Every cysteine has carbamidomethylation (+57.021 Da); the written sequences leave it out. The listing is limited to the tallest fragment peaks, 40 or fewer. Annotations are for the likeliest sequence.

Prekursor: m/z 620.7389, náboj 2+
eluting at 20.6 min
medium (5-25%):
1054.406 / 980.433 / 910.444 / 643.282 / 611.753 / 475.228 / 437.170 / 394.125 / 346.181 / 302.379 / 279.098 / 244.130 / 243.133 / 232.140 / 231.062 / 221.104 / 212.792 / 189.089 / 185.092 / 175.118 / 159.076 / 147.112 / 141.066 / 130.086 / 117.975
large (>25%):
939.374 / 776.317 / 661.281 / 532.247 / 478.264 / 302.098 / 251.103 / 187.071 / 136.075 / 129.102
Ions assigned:
ion	m/z
y7	776.32
b3	302.10
y5	532.25
immonium Y	136.08
y8	939.37
int DY-CO	251.10
b2	187.07
y3	346.18
y9	1054.41
y6-H2O	643.28
y4	475.23
a2	159.08
int DDY	394.13
int DD	231.06
int DY	279.10
y1	175.12
y2	232.14
Rank 1: ADDYDEGENGR
Match confidence: 99%
PTMs: none; Chemical formula: C48H69N15O24; Monoisotopic mass: 1239.4640 Da; Mass error: -0.6 ppm; Bond coverage: 8 of 10; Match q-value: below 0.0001

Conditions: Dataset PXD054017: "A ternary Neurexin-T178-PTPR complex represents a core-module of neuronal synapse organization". Organisms in this study: Mus musculus and Rattus norvegicus. Experimental condition: material: brain membrane fraction; treatment: none (input membranes); method: Q Exactive HF-X, HCD top25. Cleaved with trypsin. Frag. method: HCD.